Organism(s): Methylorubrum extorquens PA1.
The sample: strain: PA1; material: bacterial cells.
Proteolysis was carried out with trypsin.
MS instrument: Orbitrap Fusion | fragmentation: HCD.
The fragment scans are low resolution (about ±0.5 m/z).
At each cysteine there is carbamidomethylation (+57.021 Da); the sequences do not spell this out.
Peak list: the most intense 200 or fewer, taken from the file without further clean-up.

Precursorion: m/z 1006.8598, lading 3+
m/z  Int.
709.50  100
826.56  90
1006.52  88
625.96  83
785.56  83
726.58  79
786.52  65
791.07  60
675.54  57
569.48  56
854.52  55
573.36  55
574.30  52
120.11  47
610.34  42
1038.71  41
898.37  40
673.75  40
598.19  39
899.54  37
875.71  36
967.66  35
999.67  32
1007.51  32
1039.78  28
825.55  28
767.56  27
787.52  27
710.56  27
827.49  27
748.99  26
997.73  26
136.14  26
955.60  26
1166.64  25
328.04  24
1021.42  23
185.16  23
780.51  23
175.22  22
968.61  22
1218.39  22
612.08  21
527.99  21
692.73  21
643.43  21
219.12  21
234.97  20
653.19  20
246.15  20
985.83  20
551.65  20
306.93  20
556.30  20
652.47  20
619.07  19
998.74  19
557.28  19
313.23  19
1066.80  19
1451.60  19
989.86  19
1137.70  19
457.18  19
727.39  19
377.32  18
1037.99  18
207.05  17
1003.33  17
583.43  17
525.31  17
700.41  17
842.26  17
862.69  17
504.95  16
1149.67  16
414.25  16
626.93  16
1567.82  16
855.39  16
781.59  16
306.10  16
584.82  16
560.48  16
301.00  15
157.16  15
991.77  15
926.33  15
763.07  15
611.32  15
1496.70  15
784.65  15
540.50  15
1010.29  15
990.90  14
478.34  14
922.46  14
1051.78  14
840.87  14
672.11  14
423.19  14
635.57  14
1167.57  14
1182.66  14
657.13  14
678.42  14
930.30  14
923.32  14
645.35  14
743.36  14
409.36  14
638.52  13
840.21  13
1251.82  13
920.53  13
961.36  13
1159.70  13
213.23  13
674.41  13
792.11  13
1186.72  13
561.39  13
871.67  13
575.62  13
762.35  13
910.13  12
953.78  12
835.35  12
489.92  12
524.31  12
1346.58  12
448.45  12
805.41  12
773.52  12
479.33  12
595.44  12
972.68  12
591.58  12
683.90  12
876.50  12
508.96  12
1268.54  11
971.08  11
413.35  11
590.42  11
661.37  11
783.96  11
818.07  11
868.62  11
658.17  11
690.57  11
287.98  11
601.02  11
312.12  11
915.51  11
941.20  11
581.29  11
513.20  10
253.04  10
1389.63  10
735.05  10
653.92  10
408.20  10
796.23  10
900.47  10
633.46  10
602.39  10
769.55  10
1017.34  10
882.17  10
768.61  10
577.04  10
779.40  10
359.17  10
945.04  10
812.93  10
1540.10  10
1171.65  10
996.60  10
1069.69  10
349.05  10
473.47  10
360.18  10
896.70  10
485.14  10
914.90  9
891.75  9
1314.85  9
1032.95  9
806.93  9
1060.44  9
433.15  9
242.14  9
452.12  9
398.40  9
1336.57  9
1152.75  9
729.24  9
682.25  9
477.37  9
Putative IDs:
* ALLDNAARPSGALVFAPSTGAALSDTQFTR, probability 99%
Elemental formula: C132H212N38O43
Calculated mass: 3017.5570 Da
Precursor error: +0.2 ppm
Explained intensity: 21%
Cleavages seen: 17 of 29
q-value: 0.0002
Fragment matches: 120.11 is imm F, 175.22 is y1, 185.16 is b2, 413.35 is b4 or b8^2+, 569.48 is b12^2+, 598.19 is b6, 625.96 is b13^2+, 652.47 is y5, 675.54 is b14^2+, 726.58 is y14^2+, 748.99 is b15^2+, 767.56 is y6, 768.61 is y6 M+1, 825.55 is b8, 854.52 is y7, 855.39 is y7 M+1, 955.60 is b20^2+, 967.66 is y8, 968.61 is y8 M+1, 1038.71 is y9, 1039.78 is y9 M+1, 1066.80 is b11, 1137.70 is b12, 1166.64 is y11, 1167.57 is y11 M+1